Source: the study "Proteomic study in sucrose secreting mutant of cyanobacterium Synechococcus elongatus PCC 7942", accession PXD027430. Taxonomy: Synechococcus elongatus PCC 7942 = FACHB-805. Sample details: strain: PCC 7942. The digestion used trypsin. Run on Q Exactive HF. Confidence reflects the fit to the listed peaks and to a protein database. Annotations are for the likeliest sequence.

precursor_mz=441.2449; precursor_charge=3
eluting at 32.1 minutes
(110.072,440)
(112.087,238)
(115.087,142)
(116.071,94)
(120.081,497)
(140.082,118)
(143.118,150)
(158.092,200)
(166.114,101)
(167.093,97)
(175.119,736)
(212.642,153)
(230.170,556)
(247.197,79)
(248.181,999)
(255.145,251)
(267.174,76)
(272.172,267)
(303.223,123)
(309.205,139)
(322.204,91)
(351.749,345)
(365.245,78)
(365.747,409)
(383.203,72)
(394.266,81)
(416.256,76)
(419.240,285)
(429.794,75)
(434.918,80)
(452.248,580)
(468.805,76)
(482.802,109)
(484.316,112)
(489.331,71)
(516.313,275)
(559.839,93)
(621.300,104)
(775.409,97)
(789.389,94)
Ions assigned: 112.087 (imm. R-NH3); 120.081 (imm. F); 158.092 (y1-NH3); 175.119 (y1); 230.170 (tag ion); 255.145 (y2-NH3); 267.174 (b2++); 272.172 (y2); 419.240 (y3); 452.248 (b6++); 516.313 (b2-NH3); 621.300 (y5); 789.389 (y7)
Rank 1: (tmt)-FRPASDFPR
Assignment confidence: 99%
Elemental formula: C58[13C]4H93N16[15N]O15
Precursor error: -1.0 ppm
Intensity explained: 48%
Backbone bonds with an ion: 5 of 8
Precursor neutral mass: 1320.713 Da